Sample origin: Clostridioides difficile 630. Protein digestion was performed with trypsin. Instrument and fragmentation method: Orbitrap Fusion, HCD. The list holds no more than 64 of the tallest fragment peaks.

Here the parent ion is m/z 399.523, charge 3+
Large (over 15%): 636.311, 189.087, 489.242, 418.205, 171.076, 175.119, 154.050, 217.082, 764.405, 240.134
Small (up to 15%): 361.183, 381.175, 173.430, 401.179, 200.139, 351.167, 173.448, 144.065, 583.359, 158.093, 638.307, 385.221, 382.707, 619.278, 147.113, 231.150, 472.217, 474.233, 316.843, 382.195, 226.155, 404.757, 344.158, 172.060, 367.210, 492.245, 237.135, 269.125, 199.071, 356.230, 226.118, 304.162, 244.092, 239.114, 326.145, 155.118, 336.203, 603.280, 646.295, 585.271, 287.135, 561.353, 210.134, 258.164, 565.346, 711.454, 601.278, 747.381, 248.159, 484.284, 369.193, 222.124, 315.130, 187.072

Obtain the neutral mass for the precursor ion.
Computed: 1195.547 Da. Method: (m/z − 1.00728) × 3.

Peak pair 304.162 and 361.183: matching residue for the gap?
Gap 57.021: glycine (G), residue mass 57.021.

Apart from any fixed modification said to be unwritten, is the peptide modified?
No, none.

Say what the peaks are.
y1 175.119
y2 304.162
y3 361.183
y4 418.205
y5 489.242
y6 636.311
y7 764.405
y7²⁺ 382.707
b2 217.082
y1-NH3 158.093
y2-NH3 287.135
y3-NH3 344.158
y4-NH3 401.179
y5-NH3 472.217
y6-NH3 619.278
y7-NH3 747.381
b2-H2O 199.071
b7-H2O²⁺ 381.175
a2 189.087
int. GE 187.072
int. GGE 244.092
int. AGGE 315.130
int. SEKF 492.245

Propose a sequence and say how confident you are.
SESEKFAGGER (confident)

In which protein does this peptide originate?
Proline--tRNA ligase 2 (proS2, Q18CD7), residues 205 to 215.

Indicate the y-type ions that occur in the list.
y1, y2, y3, y4, y5, y6 and y7.

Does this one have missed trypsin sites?
Missed cleavage count: 1; located after K5.

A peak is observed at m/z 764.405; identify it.
The ion y7 accounts for m/z 764.405: the last 7 residues (KFAGGER), charge 1+.